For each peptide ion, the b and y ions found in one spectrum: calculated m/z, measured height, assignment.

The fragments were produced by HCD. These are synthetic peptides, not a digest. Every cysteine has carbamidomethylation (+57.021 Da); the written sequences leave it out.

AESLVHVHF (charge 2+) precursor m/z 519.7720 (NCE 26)
166.086 387 y1
201.087 583 b2
288.119 240 b3
303.145 218 y2
376.216 62 y6++
401.203 139 b4
402.214 165 y3
419.732 669 y7++
437.233 428 b8++
484.253 190 y8++
500.271 76 b5
539.273 465 y4
637.330 116 b6
638.341 492 y5
736.399 85 b7
751.425 199 y6
838.457 999 y7
873.458 149 b8
967.500 40 y8

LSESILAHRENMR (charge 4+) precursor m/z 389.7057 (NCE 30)
175.119 139 y1
201.123 130 b2
281.473 8 y6+++
305.152 6 y7+++
306.159 8 y2
330.166 7 b3
342.847 22 y8+++
353.177 53 y5++
380.542 5 y9+++
417.198 9 b4
420.202 41 y3
421.706 179 y6++
457.225 546 y7++
513.767 672 y8++
549.245 61 y4
570.309 210 y9++
613.825 999 y10++
678.346 90 y11++
705.346 7 y5

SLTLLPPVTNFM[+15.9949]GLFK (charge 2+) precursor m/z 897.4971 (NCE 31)
147.113 43 y1
201.123 97 b2
294.181 51 y2
302.171 267 b3
415.255 275 b4
528.339 87 b5
585.305 61 y10++
611.322 21 y5
633.831 715 y11++
973.481 119 y8
1169.602 120 y10
1266.655 999 y11
1379.739 43 y12

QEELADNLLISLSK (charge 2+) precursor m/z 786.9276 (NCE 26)
147.113 101 y1
234.145 271 y2
258.108 317 b2
347.229 125 y3
387.151 274 b3
434.261 791 y4
500.235 115 b4
547.345 357 y5
571.272 52 b5
593.856 51 y11++
658.377 19 y12++
660.429 303 y6
722.898 14 y13++
773.513 141 y7
887.556 309 y8
913.426 52 b8
1002.583 871 y9
1026.510 22 b9
1073.620 999 y10
1139.594 24 b10
1186.704 321 y11
1315.747 294 y12
1444.789 16 y13